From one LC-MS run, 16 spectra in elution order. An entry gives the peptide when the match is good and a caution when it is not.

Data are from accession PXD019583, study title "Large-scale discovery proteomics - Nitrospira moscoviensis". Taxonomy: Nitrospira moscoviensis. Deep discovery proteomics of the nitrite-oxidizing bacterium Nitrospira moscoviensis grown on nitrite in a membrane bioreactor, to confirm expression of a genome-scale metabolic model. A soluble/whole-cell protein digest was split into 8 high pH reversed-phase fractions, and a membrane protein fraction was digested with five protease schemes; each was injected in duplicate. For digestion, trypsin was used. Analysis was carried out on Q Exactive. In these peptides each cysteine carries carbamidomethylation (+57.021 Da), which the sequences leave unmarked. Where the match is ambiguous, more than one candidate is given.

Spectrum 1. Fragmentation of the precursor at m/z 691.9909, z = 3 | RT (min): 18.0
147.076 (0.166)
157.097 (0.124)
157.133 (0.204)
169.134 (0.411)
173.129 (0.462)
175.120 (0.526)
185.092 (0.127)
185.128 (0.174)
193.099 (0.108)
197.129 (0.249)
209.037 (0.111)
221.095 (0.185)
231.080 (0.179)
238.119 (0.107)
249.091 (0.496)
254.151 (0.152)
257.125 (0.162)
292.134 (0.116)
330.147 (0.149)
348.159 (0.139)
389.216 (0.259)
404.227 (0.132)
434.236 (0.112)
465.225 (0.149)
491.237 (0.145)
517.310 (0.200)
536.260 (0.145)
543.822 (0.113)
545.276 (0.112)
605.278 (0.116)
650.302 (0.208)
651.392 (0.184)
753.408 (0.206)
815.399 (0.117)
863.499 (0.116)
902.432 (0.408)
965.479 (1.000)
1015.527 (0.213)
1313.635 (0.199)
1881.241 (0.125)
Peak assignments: 175.120: y1 | 389.216: y3 | 753.408: y6 | 965.479: y8 | 1313.635: y11 | 249.091: b2 | 348.159: b3 | 185.092: b2-64 | 231.080: b2-18 | 330.147: b3-18 | 221.095: a2 | 254.151: int PVG | 545.276: int PVGYQ
Best hit: M(ox)TVGCPVGYQPDQHVVDR
Reliability: 90%
Molecular formula: C87H136N26O29S2 | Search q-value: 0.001

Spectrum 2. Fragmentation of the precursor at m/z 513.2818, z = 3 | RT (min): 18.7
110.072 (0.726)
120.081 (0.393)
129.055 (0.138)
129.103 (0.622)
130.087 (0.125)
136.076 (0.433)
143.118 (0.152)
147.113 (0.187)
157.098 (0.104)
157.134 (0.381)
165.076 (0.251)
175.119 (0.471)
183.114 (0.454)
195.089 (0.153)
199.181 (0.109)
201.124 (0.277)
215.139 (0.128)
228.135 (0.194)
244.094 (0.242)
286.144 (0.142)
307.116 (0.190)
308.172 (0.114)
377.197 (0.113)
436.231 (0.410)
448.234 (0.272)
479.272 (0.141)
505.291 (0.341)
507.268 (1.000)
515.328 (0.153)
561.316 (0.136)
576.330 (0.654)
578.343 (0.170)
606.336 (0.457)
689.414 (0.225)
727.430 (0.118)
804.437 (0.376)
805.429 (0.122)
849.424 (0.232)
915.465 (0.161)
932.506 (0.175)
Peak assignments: 147.113: y1 | 505.291: y4 | 576.330: y5 | 689.414: y6 | 804.437: y7 | 932.506: y8 | 195.089: b2 | 308.172: b3 | 436.231: b4 | 507.268: b5 | 606.336: b6 | 849.424: b8 | 129.103: y1-18 | 130.087: y1-17 | 915.465: y8-17 | 479.272: a5 | 578.343: a6 | 228.135: int VQ | 244.094: int QD | 110.072: immonium H
Best hit: HGLQAVQDLAAMRK
Reliability: 99%
Molecular formula: C65H112N22O19S | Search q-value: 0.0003

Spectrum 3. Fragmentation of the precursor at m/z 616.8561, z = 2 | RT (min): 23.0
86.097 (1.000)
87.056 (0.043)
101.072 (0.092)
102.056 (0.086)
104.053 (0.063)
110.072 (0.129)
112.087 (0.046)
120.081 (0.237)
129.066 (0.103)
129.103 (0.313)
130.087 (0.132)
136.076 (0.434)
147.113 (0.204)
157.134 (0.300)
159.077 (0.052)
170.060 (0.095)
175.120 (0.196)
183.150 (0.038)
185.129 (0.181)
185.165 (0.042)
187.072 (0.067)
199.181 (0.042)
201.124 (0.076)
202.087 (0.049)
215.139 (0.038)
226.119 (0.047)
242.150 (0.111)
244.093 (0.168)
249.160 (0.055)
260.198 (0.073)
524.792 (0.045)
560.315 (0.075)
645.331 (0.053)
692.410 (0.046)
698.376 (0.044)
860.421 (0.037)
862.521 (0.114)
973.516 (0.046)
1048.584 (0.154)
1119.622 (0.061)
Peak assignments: 147.113: y1 | 260.198: y2 | 692.410: y5 | 862.521: y7 | 1048.584: y9 | 524.792: y9^2 | 1119.622: y10 | 560.315: y10^2 | 185.129: b2 | 242.150: b3 | 973.516: b9 | 129.103: y1-18 | 130.087: y1-17 | 157.134: a2 | 101.072: int AG-28 | 129.066: int AG | 159.077: int GE-28 | 187.072: int GE | 244.093: int GEG | 86.097: immonium L/I | 102.056: immonium E | 112.087: immonium R-17 | 120.081: immonium F
Best hit: LAGEGLFRELK
Reliability: 99%
Molecular formula: C56H93N15O16 | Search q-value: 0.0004

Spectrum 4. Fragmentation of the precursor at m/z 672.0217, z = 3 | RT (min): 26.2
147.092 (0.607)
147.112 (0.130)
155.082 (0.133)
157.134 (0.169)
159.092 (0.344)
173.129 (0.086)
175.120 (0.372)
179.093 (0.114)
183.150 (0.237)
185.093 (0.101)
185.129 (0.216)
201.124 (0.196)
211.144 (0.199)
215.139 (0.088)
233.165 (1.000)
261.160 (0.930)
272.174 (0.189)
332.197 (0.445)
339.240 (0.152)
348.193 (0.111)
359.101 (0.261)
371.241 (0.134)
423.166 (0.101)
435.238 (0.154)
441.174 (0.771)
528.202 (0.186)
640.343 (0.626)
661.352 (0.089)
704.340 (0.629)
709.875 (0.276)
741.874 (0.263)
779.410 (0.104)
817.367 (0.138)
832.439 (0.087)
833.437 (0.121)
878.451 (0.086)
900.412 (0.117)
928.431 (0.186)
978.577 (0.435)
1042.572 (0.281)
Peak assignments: 175.120: y1 | 435.238: y3 | 704.340: y6 | 832.439: y7 | 1042.572: y9 | 741.874: y15^2 | 261.160: b2 | 332.197: b3 | 371.241: y3-64 | 640.343: y6-64 | 978.577: y9-64 | 709.875: y15-64^2 | 233.165: a2 | 339.240: int PLK | 441.174: int PGGGGD
Best hit: FLALSPGGGGDPLKPGDM(ox)IR
Reliability: 90%
Molecular formula: C89H144N24O27S | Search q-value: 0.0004

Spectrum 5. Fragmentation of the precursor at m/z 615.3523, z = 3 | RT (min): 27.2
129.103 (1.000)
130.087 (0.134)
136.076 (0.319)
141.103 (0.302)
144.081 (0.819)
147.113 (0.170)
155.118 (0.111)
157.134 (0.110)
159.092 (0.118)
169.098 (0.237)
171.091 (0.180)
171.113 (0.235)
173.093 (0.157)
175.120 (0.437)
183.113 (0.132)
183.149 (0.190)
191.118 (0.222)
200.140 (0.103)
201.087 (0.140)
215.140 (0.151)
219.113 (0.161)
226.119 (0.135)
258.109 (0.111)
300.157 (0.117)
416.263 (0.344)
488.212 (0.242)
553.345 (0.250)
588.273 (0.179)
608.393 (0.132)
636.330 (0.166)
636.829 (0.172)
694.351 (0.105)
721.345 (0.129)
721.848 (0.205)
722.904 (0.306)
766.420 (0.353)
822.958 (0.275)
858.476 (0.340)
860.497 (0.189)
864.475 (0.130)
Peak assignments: 175.120: y1 | 416.263: y3 | 694.351: y5 | 722.904: y12^2 | 766.420: y13^2 | 822.958: y14^2 | 858.476: y15^2 | 200.140: b2 | 183.113: b2-17 | 864.475: b9-17 | 136.076: immonium Y
Best hit: KAISPLEAAIRYDLQR
Reliability: 90%
Molecular formula: C82H138N24O24 | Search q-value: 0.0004

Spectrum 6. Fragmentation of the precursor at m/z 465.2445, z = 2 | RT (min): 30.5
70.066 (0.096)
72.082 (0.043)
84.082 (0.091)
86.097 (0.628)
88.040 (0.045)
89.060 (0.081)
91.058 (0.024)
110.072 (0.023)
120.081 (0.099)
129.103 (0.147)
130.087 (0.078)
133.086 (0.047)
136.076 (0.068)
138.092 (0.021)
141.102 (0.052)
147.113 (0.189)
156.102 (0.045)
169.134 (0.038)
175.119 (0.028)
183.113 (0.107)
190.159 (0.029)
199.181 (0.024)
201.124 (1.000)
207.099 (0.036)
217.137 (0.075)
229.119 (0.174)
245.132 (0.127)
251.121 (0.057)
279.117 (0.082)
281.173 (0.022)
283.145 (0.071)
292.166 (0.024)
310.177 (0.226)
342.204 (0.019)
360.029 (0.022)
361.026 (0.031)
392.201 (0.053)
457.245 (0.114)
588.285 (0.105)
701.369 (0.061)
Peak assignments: 147.113: y1 | 310.177: y2 | 457.245: y3 | 588.285: y4 | 701.369: y5 | 229.119: b2 | 342.204: b3 | 129.103: y1-18 | 130.087: y1-17 | 292.166: y2-18 | 88.040: a1 | 201.124: a2 | 217.137: int LM-28 | 245.132: int LM | 251.121: int MF-28 | 279.117: int MF | 392.201: int LMF | 84.082: immonium K-17 | 86.097: immonium L/I | 120.081: immonium F | 136.076: immonium Y
Best hit: DLLMFYK
Reliability: 99%
Molecular formula: C45H68N8O11S | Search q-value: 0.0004

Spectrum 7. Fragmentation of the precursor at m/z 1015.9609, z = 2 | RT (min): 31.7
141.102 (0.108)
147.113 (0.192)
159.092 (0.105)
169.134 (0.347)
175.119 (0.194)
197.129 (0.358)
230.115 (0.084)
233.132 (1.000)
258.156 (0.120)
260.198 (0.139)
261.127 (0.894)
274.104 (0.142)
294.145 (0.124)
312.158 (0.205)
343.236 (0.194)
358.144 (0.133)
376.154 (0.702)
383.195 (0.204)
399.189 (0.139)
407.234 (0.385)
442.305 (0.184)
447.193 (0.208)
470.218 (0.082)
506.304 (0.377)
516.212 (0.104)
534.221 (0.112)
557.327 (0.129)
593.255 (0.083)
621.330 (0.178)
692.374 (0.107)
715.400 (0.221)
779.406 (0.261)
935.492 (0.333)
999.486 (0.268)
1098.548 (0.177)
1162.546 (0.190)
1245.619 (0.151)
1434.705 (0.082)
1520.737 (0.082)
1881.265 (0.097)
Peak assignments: 147.113: y1 | 260.198: y2 | 407.234: y3 | 506.304: y4 | 621.330: y5 | 692.374: y6 | 779.406: y7 | 999.486: y9 | 1162.546: y10 | 261.127: b2 | 376.154: b3 | 447.193: b4 | 534.221: b5 | 343.236: y3-64 | 442.305: y4-64 | 557.327: y5-64 | 715.400: y7-64 | 935.492: y9-64 | 1098.548: y10-64 | 1245.619: y11-64 | 1520.737: y14-64 | 197.129: b2-64 | 312.158: b3-64 | 358.144: b3-18 | 383.195: b4-64 | 516.212: b5-18 | 233.132: a2 | 274.104: int DAS
Best hit: M(ox)LDASSTFYGYSADVM(ox)LK
Reliability: 99%
Molecular formula: C89H135N19O31S2 | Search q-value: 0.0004

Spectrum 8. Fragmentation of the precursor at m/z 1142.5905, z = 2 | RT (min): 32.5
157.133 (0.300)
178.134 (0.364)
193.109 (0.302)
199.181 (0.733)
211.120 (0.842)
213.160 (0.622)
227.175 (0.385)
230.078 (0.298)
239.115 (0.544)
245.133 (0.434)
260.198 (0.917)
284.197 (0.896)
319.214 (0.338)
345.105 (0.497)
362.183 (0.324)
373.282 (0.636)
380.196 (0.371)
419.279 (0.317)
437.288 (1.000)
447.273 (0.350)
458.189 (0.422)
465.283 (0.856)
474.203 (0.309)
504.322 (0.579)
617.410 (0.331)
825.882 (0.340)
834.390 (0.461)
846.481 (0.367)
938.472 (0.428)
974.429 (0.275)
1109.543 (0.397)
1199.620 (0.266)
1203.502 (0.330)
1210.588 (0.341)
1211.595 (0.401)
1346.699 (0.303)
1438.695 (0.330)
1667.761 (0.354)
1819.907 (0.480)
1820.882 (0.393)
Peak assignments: 260.198: y2 | 373.282: y3 | 504.322: y4 | 617.410: y5 | 846.481: y7 | 1346.699: y12 | 227.175: b2 | 465.283: b4 | 447.273: b4-18 | 199.181: a2 | 437.288: a4 | 345.105: int DND | 458.189: int LDND | 474.203: int NDIM
Best hit: IITHPNFNGNTLDNDIMLIK at M+1
Reliability: 90%
Molecular formula: C101H163N27O31S

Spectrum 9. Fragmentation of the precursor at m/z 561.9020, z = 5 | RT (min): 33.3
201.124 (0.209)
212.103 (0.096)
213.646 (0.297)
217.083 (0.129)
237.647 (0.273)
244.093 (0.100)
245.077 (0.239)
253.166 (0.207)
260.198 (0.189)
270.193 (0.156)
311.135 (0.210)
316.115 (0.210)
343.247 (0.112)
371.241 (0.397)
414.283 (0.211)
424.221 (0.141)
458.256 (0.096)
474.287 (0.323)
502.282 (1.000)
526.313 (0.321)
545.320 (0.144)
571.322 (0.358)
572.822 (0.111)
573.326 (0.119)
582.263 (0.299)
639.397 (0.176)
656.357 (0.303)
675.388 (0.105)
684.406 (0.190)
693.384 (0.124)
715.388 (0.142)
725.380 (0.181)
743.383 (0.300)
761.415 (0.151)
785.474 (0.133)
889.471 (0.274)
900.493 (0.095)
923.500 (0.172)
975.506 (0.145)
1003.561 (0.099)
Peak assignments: 260.198: y2 | 785.474: y6 | 900.493: y7 | 761.415: y12^2 | 975.506: y16^2 | 270.193: b2 | 371.241: b3 | 502.282: b4 | 656.357: b6 | 743.383: b7 | 253.166: b2-17 | 725.380: b7-18 | 343.247: a3 | 474.287: a4 | 715.388: a7 | 316.115: int DEA
Best hit: IRTMPGSLDEALHNLEKDHQFLLK
Reliability: 90%
Molecular formula: C124H201N35O37S | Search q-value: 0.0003

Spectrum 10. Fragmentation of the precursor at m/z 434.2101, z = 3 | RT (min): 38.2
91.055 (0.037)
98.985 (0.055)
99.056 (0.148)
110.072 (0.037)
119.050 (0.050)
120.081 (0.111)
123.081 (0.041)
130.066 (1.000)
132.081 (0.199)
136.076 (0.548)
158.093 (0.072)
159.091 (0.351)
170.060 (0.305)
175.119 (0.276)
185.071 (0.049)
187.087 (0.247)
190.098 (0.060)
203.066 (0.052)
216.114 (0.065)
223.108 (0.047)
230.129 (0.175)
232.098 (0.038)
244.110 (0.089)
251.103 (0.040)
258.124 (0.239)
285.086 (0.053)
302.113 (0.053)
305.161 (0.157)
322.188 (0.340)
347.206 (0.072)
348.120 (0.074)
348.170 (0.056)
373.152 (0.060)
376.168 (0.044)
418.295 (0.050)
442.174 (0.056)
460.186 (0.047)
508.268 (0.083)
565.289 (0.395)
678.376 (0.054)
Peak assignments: 175.119: y1 | 322.188: y2 | 508.268: y3 | 565.289: y4 | 678.376: y5 | 258.124: b2 | 373.152: b3 | 460.186: b4 | 158.093: y1-17 | 305.161: y2-17 | 442.174: b4-18 | 230.129: a2 | 203.066: int DS | 216.114: int GW-28 | 223.108: int SY-28 | 244.110: int GW | 251.103: int SY | 302.113: int WD | 120.081: immonium F | 136.076: immonium Y | 159.091: immonium W
Best hit: AWDSYLGWFR
Reliability: 99%
Molecular formula: C64H81N15O15 | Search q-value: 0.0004

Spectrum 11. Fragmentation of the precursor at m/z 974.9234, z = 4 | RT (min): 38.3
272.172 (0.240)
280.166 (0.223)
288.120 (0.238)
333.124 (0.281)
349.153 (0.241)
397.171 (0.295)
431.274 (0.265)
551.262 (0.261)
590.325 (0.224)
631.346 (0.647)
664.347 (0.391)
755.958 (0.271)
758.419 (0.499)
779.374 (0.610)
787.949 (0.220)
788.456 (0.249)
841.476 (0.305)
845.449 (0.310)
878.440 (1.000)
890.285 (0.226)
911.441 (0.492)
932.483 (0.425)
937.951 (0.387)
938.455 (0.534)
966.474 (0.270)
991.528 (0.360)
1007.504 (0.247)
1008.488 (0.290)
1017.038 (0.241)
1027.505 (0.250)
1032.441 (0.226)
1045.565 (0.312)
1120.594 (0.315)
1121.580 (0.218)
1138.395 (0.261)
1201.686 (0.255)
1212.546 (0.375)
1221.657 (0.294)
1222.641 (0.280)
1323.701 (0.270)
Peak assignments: 431.274: y4 | 911.441: y9 | 1212.546: y11 | 937.951: y17^2 | 779.374: y21^3 | 890.285: b7 | 1138.395: b9 | 938.455: y17^2+i
Best hit: DHDYDEDTFFEM(ox)GQYIPTVFFAWDGHNGDAGRK
Reliability: 60%

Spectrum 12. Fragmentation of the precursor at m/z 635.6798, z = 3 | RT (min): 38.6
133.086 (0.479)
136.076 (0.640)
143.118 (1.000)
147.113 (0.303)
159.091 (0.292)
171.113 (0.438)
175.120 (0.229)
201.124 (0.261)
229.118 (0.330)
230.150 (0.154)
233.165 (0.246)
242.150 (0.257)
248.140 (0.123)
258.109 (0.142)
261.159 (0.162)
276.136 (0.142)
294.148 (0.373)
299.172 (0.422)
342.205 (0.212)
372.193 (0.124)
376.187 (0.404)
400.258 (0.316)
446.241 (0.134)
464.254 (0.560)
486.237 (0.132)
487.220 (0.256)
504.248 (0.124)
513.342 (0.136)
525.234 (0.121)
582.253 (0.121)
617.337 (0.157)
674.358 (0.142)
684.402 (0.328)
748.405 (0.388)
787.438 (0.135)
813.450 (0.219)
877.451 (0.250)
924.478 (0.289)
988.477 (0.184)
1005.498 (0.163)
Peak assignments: 147.113: y1 | 294.148: y2 | 464.254: y4 | 748.405: y7 | 877.451: y8 | 1005.498: y9 | 171.113: b2 | 299.172: b3 | 446.241: b4 | 674.358: b6 | 787.438: b7 | 230.150: y2-64 | 400.258: y4-64 | 513.342: y5-64 | 684.402: y7-64 | 813.450: y8-64 | 988.477: y9-17 | 143.118: a2 | 201.124: int LD-28 | 229.118: int LD | 233.165: int FL-28 | 242.150: int LQ | 248.140: int QF-28 | 258.109: int QE | 261.159: int FL | 276.136: int QF | 342.205: int LDL | 376.187: int FLD | 504.248: int QFLD
Best hit: GLQFLDLIQEGNIGLM(ox)K
Reliability: 99%
Molecular formula: C85H141N21O26S | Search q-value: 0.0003

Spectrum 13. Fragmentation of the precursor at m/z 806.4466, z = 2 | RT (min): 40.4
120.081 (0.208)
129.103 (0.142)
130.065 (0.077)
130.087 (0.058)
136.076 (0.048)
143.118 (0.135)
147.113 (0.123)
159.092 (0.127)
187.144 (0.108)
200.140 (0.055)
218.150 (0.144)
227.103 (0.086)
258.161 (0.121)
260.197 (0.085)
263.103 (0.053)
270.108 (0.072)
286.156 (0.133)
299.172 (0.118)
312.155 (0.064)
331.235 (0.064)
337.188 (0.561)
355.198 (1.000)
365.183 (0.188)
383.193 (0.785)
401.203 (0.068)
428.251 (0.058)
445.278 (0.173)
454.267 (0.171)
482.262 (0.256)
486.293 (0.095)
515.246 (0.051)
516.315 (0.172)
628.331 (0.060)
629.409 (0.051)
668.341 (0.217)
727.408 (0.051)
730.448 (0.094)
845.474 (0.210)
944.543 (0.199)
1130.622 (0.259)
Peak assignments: 147.113: y1 | 218.150: y2 | 331.235: y3 | 445.278: y4 | 516.315: y5 | 730.448: y7 | 845.474: y8 | 944.543: y9 | 1130.622: y10 | 270.108: b3 | 383.193: b4 | 482.262: b5 | 668.341: b6 | 129.103: y1-18 | 130.087: y1-17 | 200.140: y2-18 | 428.251: y4-17 | 365.183: b4-18 | 355.198: a4 | 454.267: a5 | 258.161: int VW-28 | 286.156: int VW | 299.172: int LAN | 401.203: int DTLA | 159.092: immonium W
Best hit: (pyro)-QGTIVWVDTLANIAK
Reliability: 99%
Molecular formula: C74H118N18O22 | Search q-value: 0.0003

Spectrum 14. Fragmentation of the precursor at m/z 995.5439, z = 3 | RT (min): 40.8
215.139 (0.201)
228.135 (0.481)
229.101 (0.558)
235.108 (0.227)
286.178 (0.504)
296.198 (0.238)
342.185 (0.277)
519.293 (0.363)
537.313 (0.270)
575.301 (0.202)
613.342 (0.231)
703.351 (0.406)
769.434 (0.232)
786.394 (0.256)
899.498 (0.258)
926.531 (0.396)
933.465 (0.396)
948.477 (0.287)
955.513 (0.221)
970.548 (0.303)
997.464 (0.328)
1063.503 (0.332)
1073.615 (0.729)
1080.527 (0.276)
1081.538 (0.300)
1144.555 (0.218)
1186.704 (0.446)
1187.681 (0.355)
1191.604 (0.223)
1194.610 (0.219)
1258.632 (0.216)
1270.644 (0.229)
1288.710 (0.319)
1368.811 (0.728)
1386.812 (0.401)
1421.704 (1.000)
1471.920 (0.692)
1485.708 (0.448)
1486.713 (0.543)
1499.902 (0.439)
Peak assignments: 575.301: y5 | 703.351: y7 | 997.464: y9 | 1485.708: y13 | 286.178: b3 | 926.531: b9 | 1073.615: b10 | 537.313: b10^2 | 1186.704: b11 | 1386.812: b13 | 1499.902: b14 | 786.394: y8-64 | 933.465: y9-64 | 1080.527: y10-64 | 1421.704: y13-64 | 1368.811: b13-18 | 342.185: int IPM | 1081.538: y10-64+i | 1486.713: y13+i
Best hit: TALLASRVNFLLSIPMLFFM(ox)GAGSHFK
Reliability: 85%
Lower-ranked matches: TALLASRVNFLLSIPM(ox)LFFMGAGSHFK, probability 5%
Too few site-determining ions to place the modification firmly.
Molecular formula: C140H218N34O34S2 | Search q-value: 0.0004

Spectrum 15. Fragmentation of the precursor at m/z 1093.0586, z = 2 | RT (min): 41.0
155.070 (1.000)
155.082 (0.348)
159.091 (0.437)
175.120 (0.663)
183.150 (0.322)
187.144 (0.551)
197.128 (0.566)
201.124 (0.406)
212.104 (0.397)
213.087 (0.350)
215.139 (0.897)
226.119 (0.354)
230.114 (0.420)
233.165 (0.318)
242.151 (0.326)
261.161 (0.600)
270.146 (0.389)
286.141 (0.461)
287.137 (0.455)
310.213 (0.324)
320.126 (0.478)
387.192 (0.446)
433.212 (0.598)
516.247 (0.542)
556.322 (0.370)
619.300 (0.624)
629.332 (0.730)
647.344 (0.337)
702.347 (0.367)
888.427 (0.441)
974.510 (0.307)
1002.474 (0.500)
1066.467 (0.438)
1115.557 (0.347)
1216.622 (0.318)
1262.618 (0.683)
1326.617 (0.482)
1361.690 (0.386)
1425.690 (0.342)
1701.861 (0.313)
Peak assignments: 619.300: y5 | 1066.467: y8 | 1326.617: y10 | 1425.690: y11 | 215.139: b2 | 647.344: b6 | 702.347: y6-64 | 888.427: y7-64 | 1002.474: y8-64 | 1115.557: y9-64 | 1262.618: y10-64 | 1361.690: y11-64 | 197.128: b2-18 | 310.213: b3-18 | 629.332: b6-18 | 187.144: a2 | 286.141: int LGD | 320.126: int GDF | 387.192: int TLGD | 433.212: int LGDF | 159.091: immonium W
Best hit: ITLGDFLVFINWM(ox)NQTEK
Reliability: 90%
Molecular formula: C101H153N23O29S | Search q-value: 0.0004

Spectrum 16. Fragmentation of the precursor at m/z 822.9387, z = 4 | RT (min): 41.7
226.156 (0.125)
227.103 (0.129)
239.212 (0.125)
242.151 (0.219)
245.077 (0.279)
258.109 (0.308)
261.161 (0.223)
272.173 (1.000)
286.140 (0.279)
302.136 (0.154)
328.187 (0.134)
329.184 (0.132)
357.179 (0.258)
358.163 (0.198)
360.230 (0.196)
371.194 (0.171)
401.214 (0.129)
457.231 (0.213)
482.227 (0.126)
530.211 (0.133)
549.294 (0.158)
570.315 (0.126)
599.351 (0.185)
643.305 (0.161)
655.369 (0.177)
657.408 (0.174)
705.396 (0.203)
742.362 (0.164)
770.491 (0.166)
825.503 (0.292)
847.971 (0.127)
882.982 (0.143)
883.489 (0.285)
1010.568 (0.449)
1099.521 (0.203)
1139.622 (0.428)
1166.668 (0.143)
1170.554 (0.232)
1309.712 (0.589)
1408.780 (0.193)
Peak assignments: 272.173: y2 | 401.214: y3 | 599.351: y5 | 1010.568: y9 | 1139.622: y10 | 1309.712: y12 | 655.369: y12^2 | 1408.780: y13 | 882.982: y17^2 | 328.187: b3 | 457.231: b4 | 570.315: b5 | 742.362: b7 | 1099.521: b10 | 1170.554: b11 | 226.156: int PK | 227.103: int EP | 242.151: int IQ | 245.077: int DE | 258.109: int AAD | 286.140: int LGD | 357.179: int AADV | 358.163: int DEL | 371.194: int LAAD | 883.489: y17^2+i
Best hit: LVDELGDLEDAIQLAADVVGIEGEPKVVEPR
Reliability: 90%
Molecular formula: C144H238N36O51 | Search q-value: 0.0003